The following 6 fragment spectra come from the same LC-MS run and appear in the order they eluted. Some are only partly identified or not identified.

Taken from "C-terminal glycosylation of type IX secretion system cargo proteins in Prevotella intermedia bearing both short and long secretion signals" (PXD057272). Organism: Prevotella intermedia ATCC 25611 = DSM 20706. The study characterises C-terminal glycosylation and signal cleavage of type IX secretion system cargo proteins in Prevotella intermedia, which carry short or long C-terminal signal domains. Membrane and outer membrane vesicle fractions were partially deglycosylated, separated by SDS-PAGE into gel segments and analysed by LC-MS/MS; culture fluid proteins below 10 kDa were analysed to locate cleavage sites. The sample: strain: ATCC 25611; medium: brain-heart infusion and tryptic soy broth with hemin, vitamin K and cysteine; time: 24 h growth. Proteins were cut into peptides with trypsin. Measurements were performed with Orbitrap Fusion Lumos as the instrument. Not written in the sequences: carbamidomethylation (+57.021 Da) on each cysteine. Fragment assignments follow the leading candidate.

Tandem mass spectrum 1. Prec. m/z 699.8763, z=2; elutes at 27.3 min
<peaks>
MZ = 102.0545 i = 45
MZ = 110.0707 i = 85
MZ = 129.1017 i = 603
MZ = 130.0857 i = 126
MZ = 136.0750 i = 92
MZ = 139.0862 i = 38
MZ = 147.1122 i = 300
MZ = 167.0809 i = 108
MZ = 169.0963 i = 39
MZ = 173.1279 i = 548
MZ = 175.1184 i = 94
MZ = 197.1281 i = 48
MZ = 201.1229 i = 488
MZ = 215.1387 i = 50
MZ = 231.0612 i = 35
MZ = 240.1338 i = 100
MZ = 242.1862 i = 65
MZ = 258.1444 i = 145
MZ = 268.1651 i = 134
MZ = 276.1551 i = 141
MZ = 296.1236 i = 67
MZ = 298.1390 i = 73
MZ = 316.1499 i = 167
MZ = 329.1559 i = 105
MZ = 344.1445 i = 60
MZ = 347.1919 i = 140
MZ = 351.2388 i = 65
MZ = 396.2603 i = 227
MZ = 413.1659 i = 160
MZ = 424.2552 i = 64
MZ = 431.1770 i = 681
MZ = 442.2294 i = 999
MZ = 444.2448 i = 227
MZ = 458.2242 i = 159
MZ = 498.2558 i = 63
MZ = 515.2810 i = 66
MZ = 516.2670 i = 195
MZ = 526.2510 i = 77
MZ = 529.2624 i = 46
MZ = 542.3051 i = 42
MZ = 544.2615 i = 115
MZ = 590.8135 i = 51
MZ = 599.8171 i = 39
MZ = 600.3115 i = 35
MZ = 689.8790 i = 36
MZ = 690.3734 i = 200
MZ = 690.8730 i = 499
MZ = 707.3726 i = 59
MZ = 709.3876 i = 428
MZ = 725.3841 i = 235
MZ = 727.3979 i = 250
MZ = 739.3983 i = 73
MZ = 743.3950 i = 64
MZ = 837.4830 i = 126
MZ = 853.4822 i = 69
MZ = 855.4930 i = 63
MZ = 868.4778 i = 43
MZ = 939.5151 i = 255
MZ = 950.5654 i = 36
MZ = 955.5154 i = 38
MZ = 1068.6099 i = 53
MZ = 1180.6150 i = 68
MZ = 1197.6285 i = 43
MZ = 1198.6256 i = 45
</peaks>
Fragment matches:
y1	147.1122
y2	276.1551
y3	347.1919
y4	444.2448
y5	515.2810
y7	727.3979
y8	855.4930
y10^2	542.3051
y11	1198.6256
y11^2	599.8171
b2	201.1229
b3	316.1499
b4	431.1770
b5	544.2615
b9	955.5154
y1-H2O	129.1017
y1-NH3	130.0857
y2-H2O	258.1444
y5-NH3	498.2558
y7-H2O	709.3876
y8-H2O	837.4830
y9-H2O	950.5654
y11-H2O	1180.6150
y11-H2O^2	590.8135
b3-H2O	298.1390
b4-H2O	413.1659
b5-H2O	526.2510
a2	173.1279
a5	516.2670
p-H2O^2	690.8730
int AP	169.0963
int DD	231.0612
int APA	240.1338
int IK	242.1862
int VAP	268.1651
int LDD	344.1445
E immonium	102.0545
What it could be: {"SLDDIKP(+15.99)VAPAEK": 0.50, "SLDDIKPVAP(+15.99)AEK": 0.20}
Same sequence; the site is what is uncertain.

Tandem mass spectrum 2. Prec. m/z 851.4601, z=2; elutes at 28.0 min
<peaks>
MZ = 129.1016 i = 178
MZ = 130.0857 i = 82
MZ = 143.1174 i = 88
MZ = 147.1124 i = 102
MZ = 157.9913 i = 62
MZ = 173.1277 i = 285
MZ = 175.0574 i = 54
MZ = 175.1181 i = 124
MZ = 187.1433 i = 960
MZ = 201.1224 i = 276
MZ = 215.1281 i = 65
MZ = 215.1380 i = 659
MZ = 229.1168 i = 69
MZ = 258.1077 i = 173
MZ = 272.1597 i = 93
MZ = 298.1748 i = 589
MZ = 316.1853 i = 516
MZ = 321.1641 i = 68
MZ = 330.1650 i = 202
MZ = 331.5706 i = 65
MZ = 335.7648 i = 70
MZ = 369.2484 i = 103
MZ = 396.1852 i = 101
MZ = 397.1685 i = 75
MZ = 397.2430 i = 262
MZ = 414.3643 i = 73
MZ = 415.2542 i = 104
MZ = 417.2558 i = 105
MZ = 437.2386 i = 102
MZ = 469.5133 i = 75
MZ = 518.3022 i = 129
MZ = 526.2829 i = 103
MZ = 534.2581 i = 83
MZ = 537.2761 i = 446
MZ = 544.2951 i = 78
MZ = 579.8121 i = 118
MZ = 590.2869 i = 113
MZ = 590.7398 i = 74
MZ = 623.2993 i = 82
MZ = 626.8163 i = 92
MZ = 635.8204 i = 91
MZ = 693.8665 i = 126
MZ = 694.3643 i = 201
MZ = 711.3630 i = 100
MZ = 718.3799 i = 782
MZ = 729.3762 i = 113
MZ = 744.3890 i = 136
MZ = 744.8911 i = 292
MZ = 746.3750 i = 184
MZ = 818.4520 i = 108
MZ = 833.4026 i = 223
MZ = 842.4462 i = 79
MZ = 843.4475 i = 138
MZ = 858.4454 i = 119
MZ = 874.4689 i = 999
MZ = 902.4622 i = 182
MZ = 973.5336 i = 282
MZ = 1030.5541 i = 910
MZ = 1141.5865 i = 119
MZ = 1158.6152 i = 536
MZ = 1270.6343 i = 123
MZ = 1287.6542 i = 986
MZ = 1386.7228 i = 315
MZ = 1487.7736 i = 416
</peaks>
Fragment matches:
y1	147.1124
y3	417.2558
y4	518.3022
y6	718.3799
y8	874.4689
y9	973.5336
y10	1030.5541
y11	1158.6152
y11^2	579.8121
y12	1287.6542
y13	1386.7228
y13^2	693.8665
y14	1487.7736
y14^2	744.3890
b2	215.1380
b3	316.1853
b4	415.2542
b5	544.2951
b7	729.3762
y1-H2O	129.1016
y1-NH3	130.0857
y11-NH3	1141.5865
y12-NH3	1270.6343
y12-NH3^2	635.8204
b3-H2O	298.1748
b4-H2O	397.2430
b5-H2O	526.2829
b7-H2O	711.3630
a2	187.1433
p-H2O^2	842.4462
int TV-CO	173.1277
int TV	201.1224
int VE	229.1168
int EQ	258.1077
int TVE	330.1650
y13^2 isotope	694.3643
What it could be: {"TITVEQGVGVGE(+14.02)TNRK": 0.90}
PTMs: methylation on E12
Chemical formula: C71H124N22O26
Calculated monoisotopic mass: 1700.9057 Da
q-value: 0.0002

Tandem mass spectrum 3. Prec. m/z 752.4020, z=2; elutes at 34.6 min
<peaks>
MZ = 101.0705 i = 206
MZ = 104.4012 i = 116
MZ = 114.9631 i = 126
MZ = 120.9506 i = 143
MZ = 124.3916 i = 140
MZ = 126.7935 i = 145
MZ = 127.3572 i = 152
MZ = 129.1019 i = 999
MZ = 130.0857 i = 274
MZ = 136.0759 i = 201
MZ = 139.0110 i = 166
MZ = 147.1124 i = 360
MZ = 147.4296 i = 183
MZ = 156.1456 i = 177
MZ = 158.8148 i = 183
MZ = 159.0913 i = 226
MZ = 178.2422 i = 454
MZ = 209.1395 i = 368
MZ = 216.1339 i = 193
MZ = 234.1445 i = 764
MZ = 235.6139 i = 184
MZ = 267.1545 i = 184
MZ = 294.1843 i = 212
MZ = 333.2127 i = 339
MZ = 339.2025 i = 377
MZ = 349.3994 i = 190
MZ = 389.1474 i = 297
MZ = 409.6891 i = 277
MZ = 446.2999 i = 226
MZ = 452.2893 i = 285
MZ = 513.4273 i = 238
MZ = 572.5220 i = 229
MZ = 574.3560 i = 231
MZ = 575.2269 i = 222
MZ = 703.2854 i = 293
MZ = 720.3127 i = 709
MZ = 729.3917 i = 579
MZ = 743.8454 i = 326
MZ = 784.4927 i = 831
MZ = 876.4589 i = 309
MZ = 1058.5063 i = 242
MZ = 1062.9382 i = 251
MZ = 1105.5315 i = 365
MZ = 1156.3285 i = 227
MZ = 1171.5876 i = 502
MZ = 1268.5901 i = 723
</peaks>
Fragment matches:
y1	147.1124
y2	234.1445
y3	333.2127
y4	446.2999
y5	574.3560
y7	784.4927
b5	720.3127
b8	1058.5063
b9	1171.5876
y1-H2O	129.1019
y1-NH3	130.0857
y2-H2O	216.1339
b3-NH3	389.1474
b4-NH3	575.2269
b5-NH3	703.2854
int QPI	339.2025
int PIQL	452.2893
Q immonium	101.0705
W immonium	159.0913
What it could be: {"KM(+31.99)NWQPIQLVSK": 0.75, "KMNW(+31.99)QPIQLVSK": 0.10}
Same sequence; the site is what is uncertain.

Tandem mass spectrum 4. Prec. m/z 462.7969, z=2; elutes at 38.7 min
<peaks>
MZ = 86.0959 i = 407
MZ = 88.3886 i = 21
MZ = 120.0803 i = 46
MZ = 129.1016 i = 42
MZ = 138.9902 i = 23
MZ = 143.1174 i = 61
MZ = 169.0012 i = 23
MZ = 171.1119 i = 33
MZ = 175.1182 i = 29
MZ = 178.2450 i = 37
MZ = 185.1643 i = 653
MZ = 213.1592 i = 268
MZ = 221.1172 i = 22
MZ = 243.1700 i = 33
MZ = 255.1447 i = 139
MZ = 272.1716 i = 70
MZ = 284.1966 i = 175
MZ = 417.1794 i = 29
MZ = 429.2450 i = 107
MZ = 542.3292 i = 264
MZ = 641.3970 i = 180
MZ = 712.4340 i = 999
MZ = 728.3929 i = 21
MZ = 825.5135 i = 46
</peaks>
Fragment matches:
y3	429.2450
y4	542.3292
y5	641.3970
y6	712.4340
y7	825.5135
b2	213.1592
b3	284.1966
a2	185.1643
int AV-CO	143.1174
int AV	171.1119
L/I immonium	86.0959
What it could be: {"VIAVLE(+14.02)PR(+14.02)": 0.90}
PTMs: methylation on E6 and methylation on R8
Chemical formula: C43H77N11O11
Calculated monoisotopic mass: 923.5804 Da
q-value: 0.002

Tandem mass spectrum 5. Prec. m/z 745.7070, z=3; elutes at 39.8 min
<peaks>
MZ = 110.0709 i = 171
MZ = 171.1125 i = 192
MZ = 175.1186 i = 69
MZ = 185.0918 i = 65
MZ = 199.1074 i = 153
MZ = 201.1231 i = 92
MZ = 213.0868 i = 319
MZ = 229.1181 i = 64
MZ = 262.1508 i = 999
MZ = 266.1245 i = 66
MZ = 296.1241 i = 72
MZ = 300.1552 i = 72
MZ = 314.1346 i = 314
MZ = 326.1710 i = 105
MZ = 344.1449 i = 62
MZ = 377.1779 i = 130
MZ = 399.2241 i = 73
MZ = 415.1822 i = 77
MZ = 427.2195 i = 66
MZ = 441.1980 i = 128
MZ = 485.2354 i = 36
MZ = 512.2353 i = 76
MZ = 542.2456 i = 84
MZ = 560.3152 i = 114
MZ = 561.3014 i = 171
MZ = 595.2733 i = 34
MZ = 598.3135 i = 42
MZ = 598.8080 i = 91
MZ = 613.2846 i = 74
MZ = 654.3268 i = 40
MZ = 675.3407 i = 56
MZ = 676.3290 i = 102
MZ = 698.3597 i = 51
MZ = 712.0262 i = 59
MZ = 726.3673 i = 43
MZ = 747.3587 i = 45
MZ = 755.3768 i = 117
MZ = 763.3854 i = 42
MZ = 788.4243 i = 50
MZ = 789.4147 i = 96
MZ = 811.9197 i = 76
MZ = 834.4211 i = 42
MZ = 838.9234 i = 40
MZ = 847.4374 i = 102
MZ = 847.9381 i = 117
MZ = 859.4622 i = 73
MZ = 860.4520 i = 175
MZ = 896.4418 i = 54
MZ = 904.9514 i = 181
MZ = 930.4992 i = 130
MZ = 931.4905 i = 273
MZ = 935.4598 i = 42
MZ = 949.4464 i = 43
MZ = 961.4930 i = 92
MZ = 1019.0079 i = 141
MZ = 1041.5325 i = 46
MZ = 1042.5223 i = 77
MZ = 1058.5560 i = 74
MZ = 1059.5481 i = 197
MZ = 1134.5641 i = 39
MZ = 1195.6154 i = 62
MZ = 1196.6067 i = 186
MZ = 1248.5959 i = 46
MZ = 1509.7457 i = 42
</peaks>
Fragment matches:
y1	175.1186
y2	262.1508
y3	377.1779
y5	561.3014
y6	676.3290
y7	789.4147
y8	860.4520
y9	931.4905
y10	1059.5481
y11	1196.6067
y11^2	598.8080
y13^2	698.3597
y14	1509.7457
y14^2	755.3768
y15^2	811.9197
y16^2	847.4374
y17^2	904.9514
y18^2	961.4930
y19^2	1019.0079
y20^3	712.0262
b2	199.1074
b3	314.1346
b4	427.2195
b5	542.2456
b6	613.2846
b7	726.3673
y10-H2O	1041.5325
y10-NH3	1042.5223
y12-NH3^2	654.3268
y16-NH3^2	838.9234
y17-NH3^2	896.4418
b3-H2O	296.1241
b6-H2O	595.2733
a2	171.1125
a4	399.2241
int PD-CO	185.0918
int DL-CO	201.1231
int PD	213.0868
int DL	229.1181
int QH	266.1245
int LDA	300.1552
int PDL	326.1710
int DLD	344.1449
int DLDA	415.1822
int PDLD	441.1980
int PDLDA	512.2353
H immonium	110.0709
y16^2 isotope	847.9381
What it could be: {"TPDLDAINAQHQAALDALN(+0.98)SR": 0.99}
PTMs: deamidation on N19
Chemical formula: C93H151N29O35
Calculated monoisotopic mass: 2234.0927 Da

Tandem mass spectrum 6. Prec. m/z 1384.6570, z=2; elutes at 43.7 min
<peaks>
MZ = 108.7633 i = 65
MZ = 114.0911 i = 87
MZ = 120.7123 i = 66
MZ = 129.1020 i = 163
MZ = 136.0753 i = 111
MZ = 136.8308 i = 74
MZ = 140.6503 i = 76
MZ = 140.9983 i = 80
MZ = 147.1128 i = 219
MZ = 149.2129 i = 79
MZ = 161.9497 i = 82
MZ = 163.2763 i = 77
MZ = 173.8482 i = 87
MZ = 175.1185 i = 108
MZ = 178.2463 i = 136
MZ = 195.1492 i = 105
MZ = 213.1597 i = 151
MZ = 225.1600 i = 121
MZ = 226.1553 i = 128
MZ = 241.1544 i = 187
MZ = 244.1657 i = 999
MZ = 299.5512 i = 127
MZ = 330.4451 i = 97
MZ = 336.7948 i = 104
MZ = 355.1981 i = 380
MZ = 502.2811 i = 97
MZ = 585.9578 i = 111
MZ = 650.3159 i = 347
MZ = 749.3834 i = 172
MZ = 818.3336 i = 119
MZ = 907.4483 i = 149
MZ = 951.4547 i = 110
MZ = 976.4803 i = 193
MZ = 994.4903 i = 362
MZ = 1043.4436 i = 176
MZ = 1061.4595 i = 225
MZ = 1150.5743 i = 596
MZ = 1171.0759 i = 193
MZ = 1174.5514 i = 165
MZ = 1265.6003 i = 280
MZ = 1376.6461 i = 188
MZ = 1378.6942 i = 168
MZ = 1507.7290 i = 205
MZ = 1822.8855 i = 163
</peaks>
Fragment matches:
y1	147.1128
y2	244.1657
y5	650.3159
y6	749.3834
y8	907.4483
y9	994.4903
y11	1150.5743
y12	1265.6003
y13	1378.6942
y14	1507.7290
y17	1822.8855
b2	241.1544
b7	818.3336
b9	1061.4595
b10	1174.5514
y1-H2O	129.1020
y2-H2O	226.1553
y3-H2O	355.1981
y9-H2O	976.4803
b9-H2O	1043.4436
a1	114.0911
a2	213.1597
Y immonium	136.0753
What it could be: {"(+42.01)-VVTSDNCKDLSEIDGVSGTVNYEPK": 0.85}
PTMs: acetylation on the N-terminus
Chemical formula: C116H186N30O46S
Calculated monoisotopic mass: 2767.2858 Da
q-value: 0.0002